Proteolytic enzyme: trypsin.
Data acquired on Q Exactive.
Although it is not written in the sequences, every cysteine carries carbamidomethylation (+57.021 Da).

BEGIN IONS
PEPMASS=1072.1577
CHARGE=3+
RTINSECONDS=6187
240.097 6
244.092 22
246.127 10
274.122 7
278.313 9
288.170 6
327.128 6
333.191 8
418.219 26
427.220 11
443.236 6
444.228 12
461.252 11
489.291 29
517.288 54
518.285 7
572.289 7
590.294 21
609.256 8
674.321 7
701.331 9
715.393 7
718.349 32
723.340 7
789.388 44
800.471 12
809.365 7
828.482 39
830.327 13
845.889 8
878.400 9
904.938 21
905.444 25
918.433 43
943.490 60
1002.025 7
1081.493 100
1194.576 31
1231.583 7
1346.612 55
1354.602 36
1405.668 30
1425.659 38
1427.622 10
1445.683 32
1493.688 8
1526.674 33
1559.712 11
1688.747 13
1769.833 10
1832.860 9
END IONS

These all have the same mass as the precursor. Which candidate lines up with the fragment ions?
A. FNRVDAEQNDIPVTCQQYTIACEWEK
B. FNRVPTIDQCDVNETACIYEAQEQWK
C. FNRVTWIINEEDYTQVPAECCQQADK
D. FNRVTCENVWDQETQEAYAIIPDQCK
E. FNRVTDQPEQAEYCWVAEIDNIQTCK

Answer: B, FNRVPTIDQCDVNETACIYEAQEQWK.

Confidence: 99%
Explained peaks: [(333.19, "y2"), (461.25, "y3"), (590.29, "y4"), (718.35, "y5"), (789.39, "y6"), (918.43, "y7"), (1081.49, "y8"), (1194.58, "y9"), (1354.60, "y10"), (1425.66, "y11"), (1526.67, "y12"), (418.22, "b3"), (517.29, "b4"), (715.39, "b6"), (828.48, "b7"), (943.49, "b8"), (1231.58, "b10"), (1346.61, "b11"), (1445.68, "b12"), (723.34, "b12(2+)"), (1559.71, "b13"), (1688.75, "b14"), (443.24, "y3-H2O"), (444.23, "y3-NH3"), (572.29, "y4-H2O"), (701.33, "y5-NH3"), (489.29, "a4"), (800.47, "a7"), (244.09, "DQ internal"), (246.13, "CI-CO internal"), (274.12, "CI internal"), (427.22, "PTID internal")]